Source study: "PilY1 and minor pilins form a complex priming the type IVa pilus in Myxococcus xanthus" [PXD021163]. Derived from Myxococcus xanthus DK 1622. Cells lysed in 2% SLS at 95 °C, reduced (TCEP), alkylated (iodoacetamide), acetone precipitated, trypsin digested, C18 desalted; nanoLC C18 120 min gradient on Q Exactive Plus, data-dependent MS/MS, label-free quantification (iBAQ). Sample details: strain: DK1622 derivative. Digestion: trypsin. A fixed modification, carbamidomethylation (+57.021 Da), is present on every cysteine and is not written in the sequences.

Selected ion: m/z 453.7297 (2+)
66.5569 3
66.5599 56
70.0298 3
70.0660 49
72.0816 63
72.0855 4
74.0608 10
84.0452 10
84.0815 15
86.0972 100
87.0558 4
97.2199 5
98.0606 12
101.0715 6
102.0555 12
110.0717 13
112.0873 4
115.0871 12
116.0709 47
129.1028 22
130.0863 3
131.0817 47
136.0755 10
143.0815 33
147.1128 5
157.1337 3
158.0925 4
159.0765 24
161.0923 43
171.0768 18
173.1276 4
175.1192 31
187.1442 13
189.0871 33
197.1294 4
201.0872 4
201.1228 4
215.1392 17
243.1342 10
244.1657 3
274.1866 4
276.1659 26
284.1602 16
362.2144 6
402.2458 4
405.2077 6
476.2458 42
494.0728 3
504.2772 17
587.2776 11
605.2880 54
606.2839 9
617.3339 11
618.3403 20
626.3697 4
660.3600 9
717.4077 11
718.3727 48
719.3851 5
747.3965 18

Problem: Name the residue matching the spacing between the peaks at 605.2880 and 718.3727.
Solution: The residue mass of leucine or isoleucine (L/I) is 113.0841, which matches the gap of 113.0847.

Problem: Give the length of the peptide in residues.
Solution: 8 residues in total.

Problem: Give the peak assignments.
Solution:
mz,ion
175.1192,y1
476.2458,y4
605.2880,y5
718.3727,y6
189.0871,b2
158.0925,y1-NH3
587.2776,y5-H2O
171.0768,b2-H2O
284.1602,b3-H2O
161.0923,a2
187.1442,TL-CO internal
197.1294,TL-H2O internal
215.1392,TL internal
243.1342,LE internal
72.0816,Imm-V
74.0608,Imm-T
84.0452,Imm-E-H2O
86.0972,Imm-L/I
102.0555,Imm-E
112.0873,Imm-R-NH3

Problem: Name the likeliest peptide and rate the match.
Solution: {"STLEDVSR": "very strong"}

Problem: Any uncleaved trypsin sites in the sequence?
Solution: Count: 0.

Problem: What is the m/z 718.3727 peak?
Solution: The signal at m/z 718.3727 is annotated y6: the last 6 residues (LEDVSR), charge 1+.

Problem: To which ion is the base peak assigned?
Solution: m/z 86.0972 is due to Imm-L/I, that is, the immonium ion of leucine or isoleucine.

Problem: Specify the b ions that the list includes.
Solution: b2.